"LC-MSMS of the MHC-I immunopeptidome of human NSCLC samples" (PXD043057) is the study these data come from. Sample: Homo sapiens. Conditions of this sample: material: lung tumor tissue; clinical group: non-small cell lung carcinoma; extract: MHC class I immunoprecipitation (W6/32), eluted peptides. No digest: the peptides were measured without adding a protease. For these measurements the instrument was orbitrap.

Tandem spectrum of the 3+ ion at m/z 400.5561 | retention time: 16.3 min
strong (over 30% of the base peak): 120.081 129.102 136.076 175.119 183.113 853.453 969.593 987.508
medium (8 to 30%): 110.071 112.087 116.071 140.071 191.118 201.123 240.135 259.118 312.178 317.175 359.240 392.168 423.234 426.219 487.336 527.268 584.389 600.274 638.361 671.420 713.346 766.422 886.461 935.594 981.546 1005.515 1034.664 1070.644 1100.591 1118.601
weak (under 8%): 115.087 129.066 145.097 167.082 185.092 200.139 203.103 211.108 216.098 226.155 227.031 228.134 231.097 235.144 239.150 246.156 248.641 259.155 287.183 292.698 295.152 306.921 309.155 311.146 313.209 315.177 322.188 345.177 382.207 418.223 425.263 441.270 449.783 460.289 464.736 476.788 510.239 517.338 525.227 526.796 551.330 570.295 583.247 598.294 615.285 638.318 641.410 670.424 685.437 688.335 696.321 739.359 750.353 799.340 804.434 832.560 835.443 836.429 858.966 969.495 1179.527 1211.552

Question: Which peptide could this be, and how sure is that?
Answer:
- FAKSQSKTFR: confident, 99%

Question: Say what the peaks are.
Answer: 112.087 = immonium R-NH3, 120.081 = immonium F, 175.119 = y1, 191.118 = a2, 322.188 = y2, 418.223 = y7-H2O^2+, 423.234 = y3, 526.796 = y9^2+, 551.330 = y4, 638.361 = y5, 766.422 = y6, 835.443 = y7-H2O, 836.429 = y7-NH3, 853.453 = y7, 981.546 = y8
Probably co-isolated: ETAGRTPKLAR, 3+, precursor 400.57. Ions: 231.097 = b2, 246.156 = y2, 359.240 = y3, 487.336 = y4, 584.389 = y5, 685.437 = y6, 969.593 = y9, 1070.644 = y10